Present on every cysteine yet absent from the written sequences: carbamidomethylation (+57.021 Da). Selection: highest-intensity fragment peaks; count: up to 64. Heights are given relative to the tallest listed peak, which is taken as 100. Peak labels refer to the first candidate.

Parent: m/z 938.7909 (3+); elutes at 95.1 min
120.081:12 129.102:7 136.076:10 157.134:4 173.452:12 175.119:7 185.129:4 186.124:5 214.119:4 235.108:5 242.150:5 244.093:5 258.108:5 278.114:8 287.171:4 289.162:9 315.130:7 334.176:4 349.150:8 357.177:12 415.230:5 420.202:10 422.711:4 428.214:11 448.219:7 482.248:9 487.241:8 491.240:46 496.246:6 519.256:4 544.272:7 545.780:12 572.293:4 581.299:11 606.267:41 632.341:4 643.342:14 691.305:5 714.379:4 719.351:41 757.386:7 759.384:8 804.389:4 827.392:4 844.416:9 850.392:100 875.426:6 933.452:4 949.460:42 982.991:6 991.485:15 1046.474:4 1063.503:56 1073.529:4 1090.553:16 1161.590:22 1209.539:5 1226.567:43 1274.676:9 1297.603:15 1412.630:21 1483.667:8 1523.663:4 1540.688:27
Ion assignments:
- y_7, 850.392
- y_9, 1063.503
- y_4, 491.240
- y_10, 1226.567
- y_8, 949.460
- y_6, 719.351
- y_5, 606.267
- y_14, 1540.688
- b_11, 1161.590
- y_12, 1412.630
- b_10, 1090.553
- y_11, 1297.603
- b_9, 991.485
- b_6, 643.342
- b_10(2+), 545.780
- int. QEV, 357.177
- imm F, 120.081
- b_11(2+), 581.299
- imm Y, 136.076
- y_3, 420.202
- b_12, 1274.676
- y_2, 289.162
- b_8, 844.416
- y_13, 1483.667
- b_15(2+), 759.384
- int. NSF, 349.150
- int. YN, 278.114
- b_9-18(2+), 487.241
- int. GADA, 315.130
- b_5, 544.272
- y_1, 175.119
- b_7, 757.386
- int. VNSF, 448.219
- b_9(2+), 496.246
- b_19(2+), 982.991
- int. GK, 186.124
- int. ALG, 242.150
- y_10-17, 1209.539
- int. GAD, 244.093
- b_4, 415.230
- int. SF, 235.108
- int. QE, 258.108
- b_18(2+), 933.452
- b_10-17, 1073.529
- b_11-18(2+), 572.293
- b_8(2+), 422.711
- int. AL, 185.129
- int. AL-28, 157.134
- b_3, 287.171
- y_15(2+), 827.392
- int. SFV, 334.176
- y_9-17, 1046.474
- int. VN, 214.119
- y_14-17, 1523.663
Top hit: TGKQEVNSFVALGADAYNVMLDAMNR
ID confidence: 99%
Calculated monoisotopic mass: 2813.3476 Da
Explained intensity: 92%
Protein: Amino acid ABC transporter, amino acid-binding protein LivJ/LivK-like (SMUL_0639, A0AA86AKH8)
Residues: 290-315
Species: Sulfurospirillum multivorans
Residues the ladder does not order: T1-K3

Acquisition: Species listed for the study: Sulfurospirillum multivorans and Sulfurospirillum cavolei NBRC 109482. Protease for the digest: trypsin. The spectra come from Orbitrap Fusion, and fragmentation was by HCD.